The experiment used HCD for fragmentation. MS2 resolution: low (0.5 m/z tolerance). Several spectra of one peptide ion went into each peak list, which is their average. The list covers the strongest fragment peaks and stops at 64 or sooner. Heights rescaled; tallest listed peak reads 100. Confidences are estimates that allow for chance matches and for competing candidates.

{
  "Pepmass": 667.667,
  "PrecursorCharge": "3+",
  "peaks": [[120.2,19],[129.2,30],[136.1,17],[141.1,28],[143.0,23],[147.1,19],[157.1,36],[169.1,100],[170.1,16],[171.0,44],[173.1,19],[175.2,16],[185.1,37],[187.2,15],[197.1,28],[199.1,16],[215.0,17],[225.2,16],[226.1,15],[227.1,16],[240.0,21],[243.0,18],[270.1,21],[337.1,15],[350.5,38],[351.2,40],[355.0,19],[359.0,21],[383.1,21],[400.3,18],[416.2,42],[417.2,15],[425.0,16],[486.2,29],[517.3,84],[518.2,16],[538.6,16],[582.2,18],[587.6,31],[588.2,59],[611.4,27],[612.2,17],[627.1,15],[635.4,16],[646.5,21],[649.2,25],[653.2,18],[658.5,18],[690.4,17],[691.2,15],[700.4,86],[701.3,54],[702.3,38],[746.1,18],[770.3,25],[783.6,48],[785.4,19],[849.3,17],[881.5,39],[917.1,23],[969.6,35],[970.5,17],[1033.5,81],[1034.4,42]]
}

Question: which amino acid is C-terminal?
Arginine (R).

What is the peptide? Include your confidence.
APAPVGESAGMPSFGTKPGSR
Assignment confidence: confident, 99%

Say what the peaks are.
y1 = 175.2 | y4 = 416.2 | y8 = 849.3 | y10 = 1033.5 | y10^2 = 517.3 | y12^2 = 611.4 | y14^2 = 690.4 | y16^2 = 783.6 | y18^2 = 881.5 | y18^3 = 588.2 | y19^2 = 917.1 | b2 = 169.1 | b3 = 240.0 | b4 = 337.1 | y1-H2O = 157.1 | a2 = 141.1 | F immonium = 120.2 | y4 iso1 = 417.2 | y10 iso1 = 1034.4

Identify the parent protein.
Protein PLASTID TRANSCRIPTIONALLY ACTIVE 12, chloroplastic (PTAC12, B4FZ81), residues 117 to 137.

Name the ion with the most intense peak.
The ion at m/z 169.1 is b2, corresponding to the first 2 residues (AP), charge 1+.

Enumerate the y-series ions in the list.
y1, y4, y8, y10, y12, y14, y16, y18 and y19.